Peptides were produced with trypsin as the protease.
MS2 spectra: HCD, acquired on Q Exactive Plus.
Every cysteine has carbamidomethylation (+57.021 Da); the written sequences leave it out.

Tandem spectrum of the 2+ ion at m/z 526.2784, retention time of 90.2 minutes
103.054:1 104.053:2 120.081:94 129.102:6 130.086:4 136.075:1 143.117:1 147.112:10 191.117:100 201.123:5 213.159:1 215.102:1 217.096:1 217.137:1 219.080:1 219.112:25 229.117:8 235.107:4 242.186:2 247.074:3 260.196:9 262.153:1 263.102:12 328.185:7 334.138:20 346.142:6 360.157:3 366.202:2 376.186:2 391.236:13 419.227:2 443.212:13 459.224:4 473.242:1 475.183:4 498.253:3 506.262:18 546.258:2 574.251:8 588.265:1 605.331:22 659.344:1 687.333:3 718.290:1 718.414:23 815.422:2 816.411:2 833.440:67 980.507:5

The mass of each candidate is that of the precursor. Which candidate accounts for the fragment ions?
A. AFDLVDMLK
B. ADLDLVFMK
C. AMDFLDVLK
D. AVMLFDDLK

A
Count of matched b and y ions: 10 for A, 2 for B, 3 for C and 3 for D.

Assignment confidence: 99%
Assignments:
y1	147.112
y2	260.196
y3	391.236
y4	506.262
y5	605.331
y6	718.414
y7	833.440
y8	980.507
b2	219.112
b3	334.138
y1-H2O	129.102
y1-NH3	130.086
y2-H2O	242.186
y7-H2O	815.422
y7-NH3	816.411
a2	191.117
int. DL-CO	201.123
int. LV	213.159
int. VD	215.102
int. DM-CO	219.080
int. DL	229.117
int. FD-CO	235.107
int. DM	247.074
int. FD	263.102
int. DLV	328.185
int. VDM	346.142
int. DML	360.157
int. FDL	376.186
int. DLVD	443.212
int. LVDM	459.224
Imm-M	104.053
Imm-F	120.081